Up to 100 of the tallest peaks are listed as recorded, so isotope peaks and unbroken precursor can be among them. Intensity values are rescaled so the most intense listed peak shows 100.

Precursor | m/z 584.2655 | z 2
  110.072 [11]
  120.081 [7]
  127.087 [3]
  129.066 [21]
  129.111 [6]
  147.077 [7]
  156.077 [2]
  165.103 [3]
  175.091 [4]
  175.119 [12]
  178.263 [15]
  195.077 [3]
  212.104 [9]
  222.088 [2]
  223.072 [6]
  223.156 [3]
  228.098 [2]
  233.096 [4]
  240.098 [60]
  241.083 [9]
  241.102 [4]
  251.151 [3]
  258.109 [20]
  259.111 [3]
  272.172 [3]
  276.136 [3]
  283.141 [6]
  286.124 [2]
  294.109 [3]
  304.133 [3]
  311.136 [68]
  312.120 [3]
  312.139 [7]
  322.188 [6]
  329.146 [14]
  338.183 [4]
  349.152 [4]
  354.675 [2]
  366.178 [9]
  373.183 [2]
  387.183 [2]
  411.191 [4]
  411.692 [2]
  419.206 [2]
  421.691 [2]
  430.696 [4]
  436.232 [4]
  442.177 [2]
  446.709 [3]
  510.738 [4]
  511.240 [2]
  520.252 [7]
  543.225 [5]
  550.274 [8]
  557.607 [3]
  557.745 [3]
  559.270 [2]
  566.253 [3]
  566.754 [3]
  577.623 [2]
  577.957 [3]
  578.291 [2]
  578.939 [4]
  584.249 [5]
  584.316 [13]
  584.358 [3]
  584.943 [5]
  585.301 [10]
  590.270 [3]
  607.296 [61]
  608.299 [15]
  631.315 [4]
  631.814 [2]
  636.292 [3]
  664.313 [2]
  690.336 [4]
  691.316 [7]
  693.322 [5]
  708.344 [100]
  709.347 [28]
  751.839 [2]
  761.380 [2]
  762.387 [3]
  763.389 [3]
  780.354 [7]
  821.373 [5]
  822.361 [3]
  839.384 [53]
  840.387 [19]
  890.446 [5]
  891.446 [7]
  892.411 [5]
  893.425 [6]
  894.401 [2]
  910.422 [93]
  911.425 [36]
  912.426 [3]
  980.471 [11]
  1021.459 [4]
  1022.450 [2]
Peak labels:
| m/z | ion |
|---|---|
| 175.119 | y1 +R |
| 322.188 | y2 +F |
| 436.232 | y3 +N |
| 550.274 | y4 +N |
| 607.296 | y5 +G |
| 708.344 | y6 +T |
| 354.675 | y6++ |
| 839.384 | y7 +M |
| 910.422 | y8 +A |
| 258.109 | b2 +EQ |
| 329.146 | b3 +A |
| 419.206 | y3-NH3 |
| 590.270 | y5-NH3 |
| 690.336 | y6-H2O |
| 691.316 | y6-NH3 |
| 821.373 | y7-H2O |
| 822.361 | y7-NH3 |
| 411.191 | y7-H2O++ |
| 892.411 | y8-H2O |
| 446.709 | y8-H2O++ |
| 1021.459 | y9-NH3 |
| 510.738 | y9-H2O++ |
| 240.098 | b2-H2O |
| 241.083 | b2-NH3 |
| 311.136 | b3-H2O |
| 312.120 | b3-NH3 |
| 442.177 | b4-H2O |
| 543.225 | b5-H2O |
| 233.096 | int MT |
| 286.124 | int AMT-H2O |
| 304.133 | int AMT |
| 120.081 | immonium F |
| 241.102 | b2-H2O isotope |
| 259.111 | b2 isotope |
| 312.139 | b3-H2O isotope |
| 411.692 | y7-H2O++ isotope |
| 511.240 | y9-H2O++ isotope |
| 608.299 | y5 isotope |
| 709.347 | y6 isotope |
| 840.387 | y7 isotope |
| 911.425 | y8 isotope |
| 912.426 | y8 2nd isotope |
Proposed peptides:
1) EQAMTGNNFR	almost certain
Mods: none; Calculated mass: 1166.5139 Da; Intensity explained: 71%; Cleavages seen: 8 of 9; Neutral mass: 1166.516 Da; Order not shown by the fragments: E1-Q2

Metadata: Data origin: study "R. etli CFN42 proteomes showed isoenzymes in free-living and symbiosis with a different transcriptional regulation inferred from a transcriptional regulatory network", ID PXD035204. The sample was prepared from Rhizobium etli CFN 42. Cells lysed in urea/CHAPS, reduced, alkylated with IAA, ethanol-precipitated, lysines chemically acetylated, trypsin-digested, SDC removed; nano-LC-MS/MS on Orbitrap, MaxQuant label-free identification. Recorded for this sample: strain: CFN42; material: free-living cells; setting: free-living culture; time: 6 h growth; medium: minimal medium with ammonium chloride and succinate. enzyme=trypsin. Instrument = LTQ; fragmentation = HCD.